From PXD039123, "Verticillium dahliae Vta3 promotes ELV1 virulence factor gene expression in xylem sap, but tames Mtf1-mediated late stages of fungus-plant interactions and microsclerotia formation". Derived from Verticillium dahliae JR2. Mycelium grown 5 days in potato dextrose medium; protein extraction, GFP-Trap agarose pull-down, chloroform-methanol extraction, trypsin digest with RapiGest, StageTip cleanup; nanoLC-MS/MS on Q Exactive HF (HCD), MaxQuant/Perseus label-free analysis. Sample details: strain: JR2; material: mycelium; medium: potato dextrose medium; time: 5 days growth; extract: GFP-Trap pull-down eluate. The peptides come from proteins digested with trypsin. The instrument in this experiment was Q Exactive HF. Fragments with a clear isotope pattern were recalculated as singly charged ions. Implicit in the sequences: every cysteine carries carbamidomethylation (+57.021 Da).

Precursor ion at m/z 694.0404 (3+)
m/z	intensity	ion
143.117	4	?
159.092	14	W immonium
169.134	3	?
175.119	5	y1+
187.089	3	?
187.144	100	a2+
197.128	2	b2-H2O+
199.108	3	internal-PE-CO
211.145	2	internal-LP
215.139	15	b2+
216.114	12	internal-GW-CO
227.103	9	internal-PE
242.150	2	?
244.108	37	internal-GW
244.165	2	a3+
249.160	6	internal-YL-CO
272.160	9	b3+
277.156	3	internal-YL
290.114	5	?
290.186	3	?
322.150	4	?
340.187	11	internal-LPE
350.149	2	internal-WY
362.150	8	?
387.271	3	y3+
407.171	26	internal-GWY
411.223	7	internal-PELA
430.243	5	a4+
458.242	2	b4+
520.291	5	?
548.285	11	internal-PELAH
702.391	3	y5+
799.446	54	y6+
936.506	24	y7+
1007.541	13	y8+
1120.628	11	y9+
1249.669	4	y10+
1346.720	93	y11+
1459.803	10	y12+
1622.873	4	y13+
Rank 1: TIGWYLPELAHPWEVLR - secure, 99%
Calculated monoisotopic mass: 2079.0942 Da | Error: +2.5 ppm | Intensity explained: 93% | Bonds covered: 13 of 16 | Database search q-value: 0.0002 | Order taken from the database: T1-I2, W13-E14, V15-L16